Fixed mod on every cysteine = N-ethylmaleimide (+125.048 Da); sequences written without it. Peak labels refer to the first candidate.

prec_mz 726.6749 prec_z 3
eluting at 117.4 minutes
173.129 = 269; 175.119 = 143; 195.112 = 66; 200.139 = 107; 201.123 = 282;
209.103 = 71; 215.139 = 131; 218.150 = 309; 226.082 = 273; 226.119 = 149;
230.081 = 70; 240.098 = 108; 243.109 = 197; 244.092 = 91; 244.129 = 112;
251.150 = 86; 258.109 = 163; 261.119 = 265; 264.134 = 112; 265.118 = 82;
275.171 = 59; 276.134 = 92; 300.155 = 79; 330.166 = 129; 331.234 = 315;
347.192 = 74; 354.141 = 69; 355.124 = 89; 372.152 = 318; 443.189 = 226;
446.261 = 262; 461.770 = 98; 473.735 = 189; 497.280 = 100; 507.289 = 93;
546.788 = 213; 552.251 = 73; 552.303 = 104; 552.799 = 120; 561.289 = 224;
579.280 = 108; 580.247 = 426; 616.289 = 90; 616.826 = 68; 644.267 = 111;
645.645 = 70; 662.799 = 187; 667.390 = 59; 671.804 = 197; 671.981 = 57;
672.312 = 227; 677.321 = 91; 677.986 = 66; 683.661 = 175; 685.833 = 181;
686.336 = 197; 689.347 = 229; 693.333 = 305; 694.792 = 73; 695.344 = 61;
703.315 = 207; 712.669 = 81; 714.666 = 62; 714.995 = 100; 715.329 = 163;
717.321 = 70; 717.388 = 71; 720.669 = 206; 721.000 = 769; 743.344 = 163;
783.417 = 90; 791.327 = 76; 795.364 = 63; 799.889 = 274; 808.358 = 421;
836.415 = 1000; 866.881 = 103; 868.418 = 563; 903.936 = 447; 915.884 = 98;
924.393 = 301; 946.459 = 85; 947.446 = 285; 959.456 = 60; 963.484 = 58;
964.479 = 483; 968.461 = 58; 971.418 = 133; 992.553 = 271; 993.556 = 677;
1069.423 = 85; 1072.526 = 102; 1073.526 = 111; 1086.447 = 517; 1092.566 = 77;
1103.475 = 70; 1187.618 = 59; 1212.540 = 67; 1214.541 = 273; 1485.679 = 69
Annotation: 218.150 y(2) +AK, 331.234 y(3) +L, 446.261 y(4) +D, 561.289 y(5) +D, 689.347 y(6) +Q, 836.415 y(7) +F, 964.479 y(8) +Q, 1092.566 y(9) +K, 546.788 y(9)^2, 685.833 y(11)^2 +YD, 1485.679 y(12) +D, 743.344 y(12)^2, 799.889 y(13)^2 +I, 868.418 y(14)^2 +H, 903.936 y(15)^2 +A, 645.645 y(16)^3 +Q, 683.661 y(17)^3 +N, 244.092 b(2) +[Acetyl]-SN, 372.152 b(3) +Q, 443.189 b(4) +A, 580.247 b(5) +H, 693.333 b(6) +I, 808.358 b(7) +D, 971.418 b(8) +Y, 1086.447 b(9) +D, 1214.541 b(10) +K, 671.804 b(11)^2 +Q, 866.881 b(14)^2 +FQD, 924.393 b(15)^2 +D, 200.139 y(2)-H2O, 201.123 y(2)-NH3, 946.459 y(8)-H2O, 947.446 y(8)-NH3, 473.735 y(8)-H2O^2, 677.321 y(11)-NH3^2, 959.456 y(16)-NH3^2, 226.082 b(2)-H2O, 354.141 b(3)-H2O, 355.124 b(3)-NH3, 791.327 b(7)-NH3, 1069.423 b(9)-NH3, 662.799 b(11)-H2O^2, 915.884 b(15)-NH3^2, 552.251 a(5), 720.669 p-H2O^3, 721.000 p-NH3^3, 209.103 int AH, 243.109 int NQ, 244.129 int DK, 251.150 int HI, 276.134 int QF, 300.155 int DLA, 672.312 b(11)^2 13C, 686.336 y(11)^2 13C
Proposed peptide: [Acetyl]-SNQAHIDYDKQFQDDLAK (confident)
Monoisotopic mass: 2177.0025 Da
Precursor error: +0.2 ppm
Matched intensity: 70%
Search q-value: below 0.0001
Protein match: Phosphoinositide 3-kinase (Pi3K68D, Q9VTN5)
Position in protein: 2-19
Protein's organism: Drosophila melanogaster
Order not fixed by the main ion series: A17-K18

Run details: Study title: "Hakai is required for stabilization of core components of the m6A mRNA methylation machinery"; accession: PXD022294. This one is from Drosophila melanogaster. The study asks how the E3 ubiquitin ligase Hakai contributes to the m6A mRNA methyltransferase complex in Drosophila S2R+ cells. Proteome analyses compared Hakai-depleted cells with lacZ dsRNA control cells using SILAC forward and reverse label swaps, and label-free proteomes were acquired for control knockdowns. Experimental condition: strain: S2R+; material: cells; genotype: control knockdown (lacZ dsRNA). The digestion used trypsin. MS2 spectra: HCD, acquired on Q Exactive Plus.